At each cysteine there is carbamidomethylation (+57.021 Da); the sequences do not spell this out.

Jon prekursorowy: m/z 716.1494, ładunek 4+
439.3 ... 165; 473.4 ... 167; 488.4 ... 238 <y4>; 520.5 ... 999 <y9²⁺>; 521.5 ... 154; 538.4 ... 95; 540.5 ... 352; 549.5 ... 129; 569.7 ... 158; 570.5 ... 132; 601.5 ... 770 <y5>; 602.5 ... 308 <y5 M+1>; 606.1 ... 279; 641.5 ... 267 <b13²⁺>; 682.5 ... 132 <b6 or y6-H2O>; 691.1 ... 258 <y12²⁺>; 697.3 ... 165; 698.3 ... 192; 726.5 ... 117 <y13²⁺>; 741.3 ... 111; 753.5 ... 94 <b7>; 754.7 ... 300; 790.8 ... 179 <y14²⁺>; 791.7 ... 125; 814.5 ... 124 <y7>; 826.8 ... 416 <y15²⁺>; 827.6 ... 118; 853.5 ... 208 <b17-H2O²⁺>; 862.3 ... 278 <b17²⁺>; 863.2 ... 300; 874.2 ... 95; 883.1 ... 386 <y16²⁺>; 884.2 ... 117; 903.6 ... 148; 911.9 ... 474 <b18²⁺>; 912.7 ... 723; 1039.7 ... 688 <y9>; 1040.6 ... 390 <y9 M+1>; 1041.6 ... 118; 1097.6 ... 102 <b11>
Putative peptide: AQILQQAGTSVLAQ[Deamidated]ANQVPQNVLSLLR
Est. probability: 0.55
Not ruled out: AQILQQAGTSVLAQAN[Deamidated]QVPQNVLSLLR (prob. 0.15); AQILQQAGTSVLAQANQ[Deamidated]VPQNVLSLLR (prob. 0.15)
Positional isomers that this scan does not fully resolve.

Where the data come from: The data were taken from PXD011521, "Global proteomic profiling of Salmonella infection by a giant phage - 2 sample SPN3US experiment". Digest: trypsin. The measurements were made on LTQ Orbitrap Velos. MS2 resolution: low (0.5 m/z tolerance).